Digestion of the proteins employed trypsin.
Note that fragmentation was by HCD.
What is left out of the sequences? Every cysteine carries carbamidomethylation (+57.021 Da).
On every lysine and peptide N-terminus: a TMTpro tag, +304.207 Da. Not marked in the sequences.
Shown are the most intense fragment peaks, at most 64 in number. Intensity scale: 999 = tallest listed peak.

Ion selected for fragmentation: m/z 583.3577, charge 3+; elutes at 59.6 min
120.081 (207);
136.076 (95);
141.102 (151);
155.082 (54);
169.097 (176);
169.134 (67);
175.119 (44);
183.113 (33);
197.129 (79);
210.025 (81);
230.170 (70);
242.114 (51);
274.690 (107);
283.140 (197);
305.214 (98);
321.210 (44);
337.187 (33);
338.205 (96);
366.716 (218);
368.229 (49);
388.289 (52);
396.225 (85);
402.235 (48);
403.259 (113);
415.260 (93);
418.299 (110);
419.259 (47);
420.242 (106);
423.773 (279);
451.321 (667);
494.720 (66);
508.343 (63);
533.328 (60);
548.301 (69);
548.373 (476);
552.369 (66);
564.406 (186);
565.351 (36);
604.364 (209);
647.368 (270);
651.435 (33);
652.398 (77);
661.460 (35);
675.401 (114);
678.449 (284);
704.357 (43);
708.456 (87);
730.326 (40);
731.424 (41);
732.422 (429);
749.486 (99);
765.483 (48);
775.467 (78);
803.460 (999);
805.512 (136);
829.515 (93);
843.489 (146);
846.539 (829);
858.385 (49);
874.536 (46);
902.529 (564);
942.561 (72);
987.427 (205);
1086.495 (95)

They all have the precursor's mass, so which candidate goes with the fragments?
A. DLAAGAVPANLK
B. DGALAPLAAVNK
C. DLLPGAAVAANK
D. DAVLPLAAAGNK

DLAAGAVPANLK, listed as A. Ion types: b and y; matched: 13 for A, 5 for B, 4 for C and 2 for D.

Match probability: 0.99
Fragment ions:
  141.10 internal PA-CO
  169.10 internal PA
  169.13 internal VP-CO
  197.13 internal VP
  283.14 internal PAN
  305.21 intact tag
  396.23 internal PANL
  415.26 y5-NH3++
  420.24 b1
  423.77 y5++
  451.32 y1
  533.33 b2
  564.41 y2
  604.36 b3
  675.40 b4
  678.45 y3
  732.42 b5
  749.49 y4
  775.47 a6
  803.46 b6
  829.52 y5-NH3
  846.54 y5
  874.54 precursor++
  902.53 b7